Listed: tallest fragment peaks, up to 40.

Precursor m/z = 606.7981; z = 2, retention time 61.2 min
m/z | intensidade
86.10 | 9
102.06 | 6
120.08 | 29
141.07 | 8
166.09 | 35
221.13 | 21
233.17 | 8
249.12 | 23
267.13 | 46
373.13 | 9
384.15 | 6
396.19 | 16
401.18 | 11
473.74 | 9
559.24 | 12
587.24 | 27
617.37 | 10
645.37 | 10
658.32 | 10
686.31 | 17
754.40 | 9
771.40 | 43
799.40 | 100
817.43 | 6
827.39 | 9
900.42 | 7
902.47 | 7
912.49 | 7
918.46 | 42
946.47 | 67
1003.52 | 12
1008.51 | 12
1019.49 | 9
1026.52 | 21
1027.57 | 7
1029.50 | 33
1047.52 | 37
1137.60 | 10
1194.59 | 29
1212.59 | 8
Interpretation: GEDERVLFTF, secure
Error: -0.5 ppm; Cleavages seen: 6 of 9; Residues whose order the peaks leave open: G1-E2, D3-R5
Fragment assignments: immonium L/I at 86.10, immonium F at 120.08, y1+ at 166.09, y2-H2O+ at 249.12, y2+ at 267.13, y3-H2O+ at 396.19, int DER at 401.18, b8++ at 473.74, b5+ at 587.24, b6+ at 686.31, b7+ at 799.40, b8+ at 946.47, y8-H2O+ at 1008.51, y8+ at 1026.52, b9-H2O+ at 1029.50, b9+ at 1047.52, prec+ at 1212.59

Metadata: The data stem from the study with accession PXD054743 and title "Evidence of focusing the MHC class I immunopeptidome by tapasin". The sample was obtained from Homo sapiens. Experimental condition: strain: LCL 721.220; material: B-lymphoblast cell line; genotype: HLA-B*44:05 W147A mutant with tapasin; extract: MHC class I immunoaffinity purified peptides, acid eluted; fraction: 1. Sample preparation did not include digestion with a protease. Acquisition instrument: TripleTOF 5600.